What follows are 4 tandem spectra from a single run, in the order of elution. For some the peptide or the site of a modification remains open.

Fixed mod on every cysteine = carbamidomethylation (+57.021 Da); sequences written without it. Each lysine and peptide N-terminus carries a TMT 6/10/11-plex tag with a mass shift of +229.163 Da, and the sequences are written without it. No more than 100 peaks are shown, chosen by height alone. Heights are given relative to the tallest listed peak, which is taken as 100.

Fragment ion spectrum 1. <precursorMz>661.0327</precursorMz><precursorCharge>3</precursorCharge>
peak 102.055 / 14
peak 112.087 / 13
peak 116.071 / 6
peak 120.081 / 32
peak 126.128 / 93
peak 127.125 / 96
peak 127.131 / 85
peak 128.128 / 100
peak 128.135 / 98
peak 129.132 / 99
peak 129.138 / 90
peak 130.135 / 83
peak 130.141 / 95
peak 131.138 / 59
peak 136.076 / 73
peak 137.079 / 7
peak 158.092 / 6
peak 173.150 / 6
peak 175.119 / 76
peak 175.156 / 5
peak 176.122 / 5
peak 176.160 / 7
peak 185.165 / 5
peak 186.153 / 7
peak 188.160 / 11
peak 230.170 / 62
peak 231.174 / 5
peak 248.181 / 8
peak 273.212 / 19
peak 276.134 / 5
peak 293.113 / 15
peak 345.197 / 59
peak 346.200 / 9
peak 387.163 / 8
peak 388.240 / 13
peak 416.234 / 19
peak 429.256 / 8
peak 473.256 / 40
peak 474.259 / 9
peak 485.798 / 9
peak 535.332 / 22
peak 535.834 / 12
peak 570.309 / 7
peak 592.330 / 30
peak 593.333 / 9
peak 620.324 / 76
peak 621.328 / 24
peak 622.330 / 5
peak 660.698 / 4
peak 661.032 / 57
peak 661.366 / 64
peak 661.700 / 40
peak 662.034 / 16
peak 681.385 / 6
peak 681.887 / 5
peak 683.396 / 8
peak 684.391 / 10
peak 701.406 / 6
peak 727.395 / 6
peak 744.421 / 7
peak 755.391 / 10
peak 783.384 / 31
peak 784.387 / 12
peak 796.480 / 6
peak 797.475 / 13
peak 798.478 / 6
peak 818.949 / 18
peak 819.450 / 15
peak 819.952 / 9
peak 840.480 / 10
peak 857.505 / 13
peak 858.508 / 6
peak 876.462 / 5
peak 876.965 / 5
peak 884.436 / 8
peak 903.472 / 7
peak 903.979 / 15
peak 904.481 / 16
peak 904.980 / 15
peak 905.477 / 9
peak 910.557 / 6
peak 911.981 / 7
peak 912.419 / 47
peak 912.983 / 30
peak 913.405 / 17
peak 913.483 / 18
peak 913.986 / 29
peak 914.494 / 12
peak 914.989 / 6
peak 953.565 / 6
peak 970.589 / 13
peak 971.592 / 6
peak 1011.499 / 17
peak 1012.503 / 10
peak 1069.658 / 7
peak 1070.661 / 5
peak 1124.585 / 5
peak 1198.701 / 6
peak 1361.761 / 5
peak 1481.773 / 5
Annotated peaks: 175.12 = y1 +R | 387.16 = y3 +D(-18.01)D | 744.42 = y4 +K | 857.51 = y5 +L | 429.26 = y5++ | 970.59 = y6 +I | 485.80 = y6++ | 1069.66 = y7 +V | 535.33 = y7++ | 1198.70 = y8 +E | 1361.76 = y9 +Y | 681.39 = y9++ | 818.95 = y12++ +AGF | 345.20 = b1 +D | 416.23 = b2 +A | 473.26 = b3 +G | 620.32 = b4 +F | 783.38 = b5 +Y | 1011.50 = b7 +EV | 1124.59 = b8 +I | 158.09 = y1-NH3 | 727.40 = y4-NH3 | 840.48 = y5-NH3 | 953.57 = y6-NH3 | 388.24 = a2 | 592.33 = a4 | 755.39 = a5 | 661.03 = precursor+++ | 276.13 = internal-AGF | 293.11 = internal-YE | 570.31 = internal-KD(-18.01)D | 683.40 = internal-LKD(-18.01)D | 102.06 = E immonium | 112.09 = R-NH3 immonium | 120.08 = F immonium | 136.08 = Y immonium | 230.17 = cleaved tag | 126.13 = reporter | 127.13 = reporter | 127.13 = reporter | 128.13 = reporter | 128.14 = reporter | 129.13 = reporter | 129.14 = reporter | 130.14 = reporter | 130.14 = reporter | 131.14 = reporter | 137.08 = Y immonium isotope | 176.12 = y1 isotope | 231.17 = cleaved tag isotope | 346.20 = b1 isotope | 474.26 = b3 isotope | 535.83 = y7++ isotope | 593.33 = a4 isotope | 621.33 = b4 isotope | 622.33 = b4 2nd isotope | 661.37 = precursor+++ isotope | 661.70 = precursor+++ 2nd isotope | 662.03 = precursor+++ 3rd isotope | 681.89 = y9++ isotope | 784.39 = b5 isotope | 819.45 = y12++ isotope | 819.95 = y12++ 2nd isotope | 858.51 = y5 isotope | 971.59 = y6 isotope | 1012.50 = b7 isotope | 1070.66 = y7 isotope
Possible identities:
1) DAGFYEVILKD(-18.01)DR	80%
2) DAGFYEVILKDD(-18.01)R	10%

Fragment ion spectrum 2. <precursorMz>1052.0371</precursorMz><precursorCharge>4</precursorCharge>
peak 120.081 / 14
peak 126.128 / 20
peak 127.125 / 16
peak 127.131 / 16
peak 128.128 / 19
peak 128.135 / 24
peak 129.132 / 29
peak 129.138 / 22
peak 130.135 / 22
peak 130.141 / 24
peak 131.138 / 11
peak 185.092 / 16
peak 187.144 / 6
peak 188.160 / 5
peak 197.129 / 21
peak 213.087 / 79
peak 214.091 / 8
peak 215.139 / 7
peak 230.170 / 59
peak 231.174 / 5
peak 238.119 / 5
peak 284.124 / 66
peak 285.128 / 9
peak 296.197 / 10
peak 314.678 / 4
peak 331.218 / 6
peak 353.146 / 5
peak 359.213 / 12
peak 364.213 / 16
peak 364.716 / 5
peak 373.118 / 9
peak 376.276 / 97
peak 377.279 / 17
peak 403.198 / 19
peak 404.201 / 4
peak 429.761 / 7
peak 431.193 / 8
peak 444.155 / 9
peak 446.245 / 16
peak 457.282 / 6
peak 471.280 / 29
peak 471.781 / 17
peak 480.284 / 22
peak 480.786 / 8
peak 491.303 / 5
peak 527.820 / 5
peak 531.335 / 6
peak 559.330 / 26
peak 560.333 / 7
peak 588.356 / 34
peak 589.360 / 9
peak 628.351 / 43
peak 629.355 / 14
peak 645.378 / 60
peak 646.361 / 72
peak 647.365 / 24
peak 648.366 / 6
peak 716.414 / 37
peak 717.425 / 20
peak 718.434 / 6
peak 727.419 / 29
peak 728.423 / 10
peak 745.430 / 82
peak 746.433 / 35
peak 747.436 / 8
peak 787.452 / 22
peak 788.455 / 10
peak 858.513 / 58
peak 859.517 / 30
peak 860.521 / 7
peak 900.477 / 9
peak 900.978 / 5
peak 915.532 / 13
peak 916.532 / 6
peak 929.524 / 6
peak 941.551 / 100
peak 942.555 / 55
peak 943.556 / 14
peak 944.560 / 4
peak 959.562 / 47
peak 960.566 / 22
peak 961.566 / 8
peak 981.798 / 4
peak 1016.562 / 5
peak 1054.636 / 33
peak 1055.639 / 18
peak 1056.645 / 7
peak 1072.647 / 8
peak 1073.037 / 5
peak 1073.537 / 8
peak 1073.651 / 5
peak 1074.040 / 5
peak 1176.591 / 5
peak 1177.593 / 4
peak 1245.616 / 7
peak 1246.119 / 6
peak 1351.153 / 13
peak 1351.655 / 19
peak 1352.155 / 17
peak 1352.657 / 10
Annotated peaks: 376.28 = y1 +K | 491.30 = y2 +D | 588.36 = y3 +P | 645.38 = y4 +G | 716.41 = y5 +A | 787.45 = y6 +A | 929.52 = y8 +AA | 1016.56 = y9 +S | 1176.59 = y10 +C | 900.48 = y13++ +KHE | 1073.04 = y16++ +SEE | 1351.15 = y21++ | 359.21 = b1 +E | 446.25 = b2 +S | 559.33 = b3 +L | 646.36 = b4 +S | 745.43 = b5 +V | 858.51 = b6 +L | 959.56 = b7 +T | 1072.65 = b8 +I | 314.68 = y4-NH3++ | 628.35 = b4-H2O | 727.42 = b5-H2O | 941.55 = b7-H2O | 1054.64 = b8-H2O | 331.22 = a1 | 531.34 = a3 | 185.09 = internal-PD-CO | 187.14 = internal-LT-CO | 197.13 = internal-LT-H2O | 213.09 = internal-PD | 215.14 = internal-LT | 284.12 = internal-PDA | 373.12 = internal-PDC | 431.19 = internal-PDAF | 444.16 = internal-PDCA | 120.08 = F immonium | 230.17 = cleaved tag | 126.13 = reporter | 127.13 = reporter | 127.13 = reporter | 128.13 = reporter | 128.14 = reporter | 129.13 = reporter | 129.14 = reporter | 130.14 = reporter | 130.14 = reporter | 131.14 = reporter | 214.09 = internal-PD isotope | 231.17 = cleaved tag isotope | 285.13 = internal-PDA isotope | 377.28 = y1 isotope | 560.33 = b3 isotope | 589.36 = y3 isotope | 629.36 = b4-H2O isotope | 647.37 = b4 isotope | 648.37 = b4 2nd isotope | 728.42 = b5-H2O isotope | 746.43 = b5 isotope | 747.44 = b5 2nd isotope | 788.46 = y6 isotope | 859.52 = b6 isotope | 860.52 = b6 2nd isotope | 900.98 = y13++ isotope | 942.56 = b7-H2O isotope | 943.56 = b7-H2O 2nd isotope | 944.56 = b7-H2O 3rd isotope | 960.57 = b7 isotope | 961.57 = b7 2nd isotope | 1055.64 = b8-H2O isotope | 1056.65 = b8-H2O 2nd isotope | 1073.54 = y16++ isotope | 1073.65 = b8 isotope | 1074.04 = y16++ 2nd isotope | 1177.59 = y10 isotope | 1351.66 = y21++ isotope | 1352.16 = y21++ 2nd isotope | 1352.66 = y21++ 3rd isotope
Possible identities:
1) ESLSVLTIPDAFPDCALSEEKHECSAAAAGPDK at M+2	99%
Modified residues: only the fixed ones | Molecular formula: C173[13C]12H295N42[15N]3O61S2 | Intensity explained: 89% | Bond coverage: 20 of 32

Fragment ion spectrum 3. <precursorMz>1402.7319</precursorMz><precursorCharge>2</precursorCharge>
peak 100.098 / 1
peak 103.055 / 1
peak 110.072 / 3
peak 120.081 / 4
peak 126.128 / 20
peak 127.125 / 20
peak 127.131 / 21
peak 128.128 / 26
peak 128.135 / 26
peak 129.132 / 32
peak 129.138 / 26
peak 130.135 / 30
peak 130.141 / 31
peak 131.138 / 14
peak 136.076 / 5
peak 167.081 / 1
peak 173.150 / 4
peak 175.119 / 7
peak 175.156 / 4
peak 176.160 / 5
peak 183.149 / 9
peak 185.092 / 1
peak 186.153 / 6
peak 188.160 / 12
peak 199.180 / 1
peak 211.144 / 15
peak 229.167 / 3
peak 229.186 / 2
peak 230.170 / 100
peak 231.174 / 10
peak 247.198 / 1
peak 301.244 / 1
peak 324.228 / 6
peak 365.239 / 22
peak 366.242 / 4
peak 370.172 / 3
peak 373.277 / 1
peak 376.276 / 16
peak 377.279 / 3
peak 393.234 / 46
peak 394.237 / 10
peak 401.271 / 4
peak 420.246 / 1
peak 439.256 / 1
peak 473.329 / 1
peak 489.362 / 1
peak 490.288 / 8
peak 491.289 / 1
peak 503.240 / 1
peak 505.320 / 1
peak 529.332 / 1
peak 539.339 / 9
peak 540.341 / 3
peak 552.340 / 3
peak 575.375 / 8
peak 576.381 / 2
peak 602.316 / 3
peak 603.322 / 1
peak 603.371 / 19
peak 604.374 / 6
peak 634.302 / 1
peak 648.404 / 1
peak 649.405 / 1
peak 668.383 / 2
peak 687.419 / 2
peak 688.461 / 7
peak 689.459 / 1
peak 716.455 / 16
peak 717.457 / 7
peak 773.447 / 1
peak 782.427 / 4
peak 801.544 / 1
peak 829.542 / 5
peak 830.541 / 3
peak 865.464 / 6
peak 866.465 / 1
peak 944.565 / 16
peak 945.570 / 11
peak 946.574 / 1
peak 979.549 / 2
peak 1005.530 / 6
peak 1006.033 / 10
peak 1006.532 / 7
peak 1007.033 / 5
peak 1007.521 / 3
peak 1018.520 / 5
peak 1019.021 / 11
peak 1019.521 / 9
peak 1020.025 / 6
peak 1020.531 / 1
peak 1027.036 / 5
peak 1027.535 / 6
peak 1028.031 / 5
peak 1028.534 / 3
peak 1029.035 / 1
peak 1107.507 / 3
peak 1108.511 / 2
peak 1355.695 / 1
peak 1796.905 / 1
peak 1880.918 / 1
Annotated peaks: 376.28 = y1 +K | 539.34 = y2 +Y | 668.38 = y3 +E | 782.43 = y4 +N | 393.23 = b1 +Y | 490.29 = b2 +P | 603.37 = b3 +L | 716.46 = b4 +I | 829.54 = b5 +I | 944.57 = b6 +D | 865.46 = y5-CH4SO | 365.24 = a1 | 575.38 = a3 | 688.46 = a4 | 801.54 = a5 | 324.23 = internal-PLI | 370.17 = internal-PSGQ | 439.26 = internal-IIDP | 552.34 = internal-PLIID | 120.08 = F immonium | 136.08 = Y immonium | 230.17 = cleaved tag | 126.13 = reporter | 127.13 = reporter | 127.13 = reporter | 128.13 = reporter | 128.14 = reporter | 129.13 = reporter | 129.14 = reporter | 130.14 = reporter | 130.14 = reporter | 131.14 = reporter | 231.17 = cleaved tag isotope | 366.24 = a1 isotope | 377.28 = y1 isotope | 394.24 = b1 isotope | 491.29 = b2 isotope | 540.34 = y2 isotope | 576.38 = a3 isotope | 604.37 = b3 isotope | 689.46 = a4 isotope | 717.46 = b4 isotope | 830.54 = b5 isotope | 866.47 = y5-CH4SO isotope | 945.57 = b6 isotope | 946.57 = b6 2nd isotope
Possible identities:
1) YPLIIDPSGQATEFIM(+15.99)NEYK at M+1	50%
2) YPLIIDPSGQ(+0.98)ATEFIM(+15.99)NEYK	40%

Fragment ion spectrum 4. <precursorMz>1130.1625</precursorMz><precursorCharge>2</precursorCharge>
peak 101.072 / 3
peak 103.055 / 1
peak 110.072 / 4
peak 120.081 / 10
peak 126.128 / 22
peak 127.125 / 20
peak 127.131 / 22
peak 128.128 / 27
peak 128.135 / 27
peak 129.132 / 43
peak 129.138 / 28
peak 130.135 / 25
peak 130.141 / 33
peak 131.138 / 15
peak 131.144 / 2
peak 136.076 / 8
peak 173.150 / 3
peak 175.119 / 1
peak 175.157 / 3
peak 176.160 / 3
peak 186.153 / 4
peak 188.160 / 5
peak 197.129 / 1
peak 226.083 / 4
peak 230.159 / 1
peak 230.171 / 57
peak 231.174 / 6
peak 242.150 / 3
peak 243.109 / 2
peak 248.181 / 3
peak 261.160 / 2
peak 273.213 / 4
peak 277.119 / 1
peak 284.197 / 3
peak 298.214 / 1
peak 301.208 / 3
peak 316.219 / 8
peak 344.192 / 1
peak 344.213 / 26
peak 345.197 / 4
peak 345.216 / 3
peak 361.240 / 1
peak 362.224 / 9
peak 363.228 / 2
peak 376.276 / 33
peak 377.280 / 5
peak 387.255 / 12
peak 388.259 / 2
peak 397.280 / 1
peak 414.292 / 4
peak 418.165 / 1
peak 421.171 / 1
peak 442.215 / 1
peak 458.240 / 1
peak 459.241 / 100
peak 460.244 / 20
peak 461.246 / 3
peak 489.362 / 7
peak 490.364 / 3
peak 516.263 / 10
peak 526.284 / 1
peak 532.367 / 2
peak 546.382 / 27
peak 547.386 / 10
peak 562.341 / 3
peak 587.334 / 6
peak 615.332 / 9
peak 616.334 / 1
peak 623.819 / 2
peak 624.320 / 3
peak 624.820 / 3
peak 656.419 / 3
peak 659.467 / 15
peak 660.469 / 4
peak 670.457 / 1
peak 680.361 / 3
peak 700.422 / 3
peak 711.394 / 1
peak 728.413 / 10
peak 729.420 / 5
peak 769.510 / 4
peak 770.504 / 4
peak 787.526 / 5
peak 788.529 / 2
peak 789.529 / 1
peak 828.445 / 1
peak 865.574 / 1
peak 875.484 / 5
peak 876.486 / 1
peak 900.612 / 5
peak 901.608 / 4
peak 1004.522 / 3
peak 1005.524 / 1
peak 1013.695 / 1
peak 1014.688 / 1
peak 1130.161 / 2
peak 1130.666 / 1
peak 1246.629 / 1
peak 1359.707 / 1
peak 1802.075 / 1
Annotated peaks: 376.28 = y1 +K | 489.36 = y2 +L | 546.38 = y3 +G | 659.47 = y4 +I | 787.53 = y5 +Q | 900.61 = y6 +L | 1013.70 = y7 +L | 344.21 = b1 +N | 459.24 = b2 +N(+0.98) | 516.26 = b3 +G | 615.33 = b4 +V | 728.41 = b5 +L | 875.48 = b6 +F | 1004.52 = b7 +E | 1246.63 = b9 +NQ | 1359.71 = b10 +L | 770.50 = y5-NH3 | 442.22 = b2-NH3 | 711.39 = b5-NH3 | 316.22 = a1 | 587.33 = a4 | 700.42 = a5 | 1130.16 = precursor++ | 242.15 = internal-QL | 243.11 = internal-NQ | 261.16 = internal-LF | 277.12 = internal-FE | 284.20 = internal-IGL | 101.07 = Q immonium | 120.08 = F immonium | 230.17 = cleaved tag | 126.13 = reporter | 127.13 = reporter | 127.13 = reporter | 128.13 = reporter | 128.14 = reporter | 129.13 = reporter | 129.14 = reporter | 130.14 = reporter | 130.14 = reporter | 131.14 = reporter | 131.14 = reporter | 231.17 = cleaved tag isotope | 345.22 = b1 isotope | 377.28 = y1 isotope | 460.24 = b2 isotope | 461.25 = b2 2nd isotope | 490.36 = y2 isotope | 547.39 = y3 isotope | 616.33 = b4 isotope | 660.47 = y4 isotope | 729.42 = b5 isotope | 788.53 = y5 isotope | 789.53 = y5 2nd isotope | 876.49 = b6 isotope | 901.61 = y6 isotope | 1005.52 = b7 isotope | 1130.67 = precursor++ isotope
Possible identities:
1) NN(+0.98)GVLFENQLLQIGLK	95%
Modified residues: deamidation on N2 | Molecular formula: C97[13C]8H173N23[15N]2O29 | Intensity explained: 86% | Bond coverage: 14 of 15

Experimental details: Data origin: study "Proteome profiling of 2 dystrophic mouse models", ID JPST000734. Derived from Mus musculus. Sample details: strain: C57BL/6 background; material: tibialis anterior muscle; health: mixed: healthy and Duchenne muscular dystrophy models; multiplexed genotypes: wild type, mdx, mdx52 (3 mice each); fraction: IEF fraction 26. The peptides result from digestion with trypsin. MS2 spectra: HCD, acquired on Q Exactive.